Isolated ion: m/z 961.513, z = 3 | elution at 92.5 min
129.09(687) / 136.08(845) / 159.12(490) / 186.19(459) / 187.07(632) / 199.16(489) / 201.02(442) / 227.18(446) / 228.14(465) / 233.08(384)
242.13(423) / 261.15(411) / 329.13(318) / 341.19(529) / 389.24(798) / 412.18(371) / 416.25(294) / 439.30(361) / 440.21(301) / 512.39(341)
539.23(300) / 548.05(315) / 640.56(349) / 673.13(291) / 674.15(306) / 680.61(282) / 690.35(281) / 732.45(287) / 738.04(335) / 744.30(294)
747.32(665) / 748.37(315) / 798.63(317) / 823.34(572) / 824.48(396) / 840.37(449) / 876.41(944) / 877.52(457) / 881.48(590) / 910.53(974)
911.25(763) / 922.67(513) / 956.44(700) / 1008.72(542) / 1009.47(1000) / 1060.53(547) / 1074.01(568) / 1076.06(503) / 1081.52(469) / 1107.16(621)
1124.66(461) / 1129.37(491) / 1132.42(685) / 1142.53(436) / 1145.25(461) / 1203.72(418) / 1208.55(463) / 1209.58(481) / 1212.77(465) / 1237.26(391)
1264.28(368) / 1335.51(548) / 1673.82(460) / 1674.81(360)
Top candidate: FLQFVTGTSKVPLQGFAALEGMNGIQK selected as M+1 (prob. 65%); or FLQFVTGTSKVPLQ[Deamidated]GFAALEGMNGIQK (prob. 10%)
Interpreted peaks (first sequence):
y1-H2O: 129.09
a2: 233.08
b2: 261.15
b3: 389.24
y6: 690.35
y14²⁺: 732.45
y7: 747.32
y7 isotope: 748.37
y8: 876.41
y8 isotope: 877.52
y10: 1060.53
y21²⁺: 1074.01
b11: 1208.55
y16: 1673.82
y16 isotope: 1674.81

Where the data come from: Digestion: trypsin. Data were collected with HCD fragmentation on Orbitrap Fusion. Fragment tolerance: 0.5 m/z.